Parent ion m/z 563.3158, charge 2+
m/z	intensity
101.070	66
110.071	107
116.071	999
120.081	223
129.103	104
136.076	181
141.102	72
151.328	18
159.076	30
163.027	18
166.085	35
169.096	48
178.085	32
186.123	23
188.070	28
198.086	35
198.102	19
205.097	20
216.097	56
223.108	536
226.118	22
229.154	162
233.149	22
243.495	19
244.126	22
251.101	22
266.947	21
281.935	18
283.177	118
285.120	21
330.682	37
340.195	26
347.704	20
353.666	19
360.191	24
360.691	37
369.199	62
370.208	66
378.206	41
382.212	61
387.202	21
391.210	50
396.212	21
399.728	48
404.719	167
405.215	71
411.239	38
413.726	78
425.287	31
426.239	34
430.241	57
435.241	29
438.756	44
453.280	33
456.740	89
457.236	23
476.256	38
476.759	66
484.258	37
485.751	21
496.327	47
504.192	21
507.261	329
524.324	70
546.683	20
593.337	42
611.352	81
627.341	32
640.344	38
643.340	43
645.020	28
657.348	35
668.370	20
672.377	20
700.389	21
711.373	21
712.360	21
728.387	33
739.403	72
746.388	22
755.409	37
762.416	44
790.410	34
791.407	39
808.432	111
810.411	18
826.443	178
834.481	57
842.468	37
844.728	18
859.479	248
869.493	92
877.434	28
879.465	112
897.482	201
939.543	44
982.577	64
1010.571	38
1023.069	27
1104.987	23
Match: APGKGLSQSALP - high, 99%
Modified residues: none | Molecular formula: C49H84N14O16 | Mass error: -1.7 ppm | Share of listed intensity explained: 42% | Backbone bonds with an ion: 9 of 11 | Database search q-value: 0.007 | Protein match: Small ribosomal subunit protein uS15 (RPS13, P62277) | Position in protein: 6-17 | Measured neutral mass: 1124.617 Da | Stretches of unproven order: A1-P2, K4-G5
Matched peaks:
101.07 → imm. Q
116.07 → y1
141.10 → a2
169.10 → b2
226.12 → b3
229.15 → y2
283.18 → internal PGK
370.21 → b8(2+)
404.72 → b9-18(2+)
405.22 → b9-17(2+)
411.24 → b5
413.73 → b9(2+)
453.28 → internal PGKGL
496.33 → a6
524.32 → b6
593.34 → b7-18
611.35 → b7
739.40 → b8
808.43 → b9-18
826.44 → b9
879.47 → b10-18
897.48 → b10
939.54 → y10-18
1010.57 → b11

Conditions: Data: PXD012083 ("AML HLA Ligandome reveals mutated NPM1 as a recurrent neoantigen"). Species: Homo sapiens. Conditions of this sample: material: peripheral blood mononuclear cells; clinical group: acute myeloid leukemia; extract: HLA-bound peptides (immunoprecipitation). The peptides were analyzed without enzymatic digestion. Fragmentation was done with HCD.